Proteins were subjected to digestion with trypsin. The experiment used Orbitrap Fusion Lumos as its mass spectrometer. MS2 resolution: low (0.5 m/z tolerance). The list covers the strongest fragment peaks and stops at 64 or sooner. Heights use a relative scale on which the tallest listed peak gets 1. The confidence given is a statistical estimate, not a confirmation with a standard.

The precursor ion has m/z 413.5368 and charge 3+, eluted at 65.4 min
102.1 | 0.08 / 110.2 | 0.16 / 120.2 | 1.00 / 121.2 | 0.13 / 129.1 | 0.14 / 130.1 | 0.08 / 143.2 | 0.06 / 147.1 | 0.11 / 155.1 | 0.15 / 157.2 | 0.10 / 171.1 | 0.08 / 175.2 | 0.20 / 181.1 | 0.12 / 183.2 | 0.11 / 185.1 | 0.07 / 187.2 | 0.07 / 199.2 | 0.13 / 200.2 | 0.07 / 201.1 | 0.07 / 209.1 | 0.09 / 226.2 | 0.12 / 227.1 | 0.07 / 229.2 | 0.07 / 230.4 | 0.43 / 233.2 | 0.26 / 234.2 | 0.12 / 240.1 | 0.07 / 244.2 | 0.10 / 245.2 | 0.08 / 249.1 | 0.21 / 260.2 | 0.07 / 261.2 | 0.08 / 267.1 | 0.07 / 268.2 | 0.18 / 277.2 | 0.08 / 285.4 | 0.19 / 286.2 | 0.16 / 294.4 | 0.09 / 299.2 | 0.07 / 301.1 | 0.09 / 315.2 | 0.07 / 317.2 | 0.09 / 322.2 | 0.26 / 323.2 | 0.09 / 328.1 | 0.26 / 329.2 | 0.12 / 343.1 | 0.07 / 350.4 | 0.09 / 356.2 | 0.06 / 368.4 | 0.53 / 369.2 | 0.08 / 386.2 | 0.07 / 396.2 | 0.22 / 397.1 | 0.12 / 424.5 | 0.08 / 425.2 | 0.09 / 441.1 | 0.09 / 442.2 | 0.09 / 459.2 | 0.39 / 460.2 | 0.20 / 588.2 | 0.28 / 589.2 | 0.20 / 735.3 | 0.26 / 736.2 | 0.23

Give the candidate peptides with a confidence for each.
ENFLFEHFR, firm

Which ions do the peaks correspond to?
H immonium (110.2), F immonium (120.2), y1 (175.2), y3(2+) (230.4), b2 (244.2), b5-18(2+) (317.2), y2 (322.2), y5(2+) (368.4), y6(2+) (425.2), y3 (459.2), y4 (588.2), y5 (735.3)

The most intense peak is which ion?
m/z 120.2 is due to F immonium, that is, the immonium ion of phenylalanine.

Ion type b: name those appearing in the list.
b2.

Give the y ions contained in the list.
y1, y2, y3, y4, y5 and y6.